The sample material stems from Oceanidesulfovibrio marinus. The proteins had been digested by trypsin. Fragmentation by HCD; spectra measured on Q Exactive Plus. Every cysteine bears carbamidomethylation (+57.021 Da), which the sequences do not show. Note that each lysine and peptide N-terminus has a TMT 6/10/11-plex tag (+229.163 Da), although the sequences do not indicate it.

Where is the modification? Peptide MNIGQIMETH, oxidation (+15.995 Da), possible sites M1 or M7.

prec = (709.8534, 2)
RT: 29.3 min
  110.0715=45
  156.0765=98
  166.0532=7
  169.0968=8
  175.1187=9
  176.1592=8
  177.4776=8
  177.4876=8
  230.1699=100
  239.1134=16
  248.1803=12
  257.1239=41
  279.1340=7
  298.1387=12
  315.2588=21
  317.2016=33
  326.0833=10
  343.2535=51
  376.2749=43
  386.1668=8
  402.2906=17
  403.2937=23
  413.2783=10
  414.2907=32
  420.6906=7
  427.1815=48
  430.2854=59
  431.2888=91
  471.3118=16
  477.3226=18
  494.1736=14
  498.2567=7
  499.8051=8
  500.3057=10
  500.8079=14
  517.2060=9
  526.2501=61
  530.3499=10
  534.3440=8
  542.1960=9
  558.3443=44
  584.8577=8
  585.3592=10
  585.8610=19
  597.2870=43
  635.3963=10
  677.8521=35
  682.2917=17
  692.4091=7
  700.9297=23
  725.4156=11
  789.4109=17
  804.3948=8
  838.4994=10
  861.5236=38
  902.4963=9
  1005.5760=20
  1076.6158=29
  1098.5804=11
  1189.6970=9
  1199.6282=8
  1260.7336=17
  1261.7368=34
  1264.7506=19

Checked against y4 at 517.2060, b5 at 789.4109 and b6 at 902.4963: M1 fits, no fit for M7. Localized to M1: M(+15.99)NIGQIMETH.

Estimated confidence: firm
Labelled peaks: {"y1": 156.08, "y2": 257.12, "y3": 386.17, "y4": 517.21, "b5": 789.41, "b6": 902.50, "y2-H2O": 239.11, "b5-CH4SO": 725.42, "b6-CH4SO": 838.50, "b8-CH4SO": 1098.58, "b9-CH4SO": 1199.63, "precursor-CH4SO 2+": 677.85, "H immonium": 110.07, "tag ion": 230.17}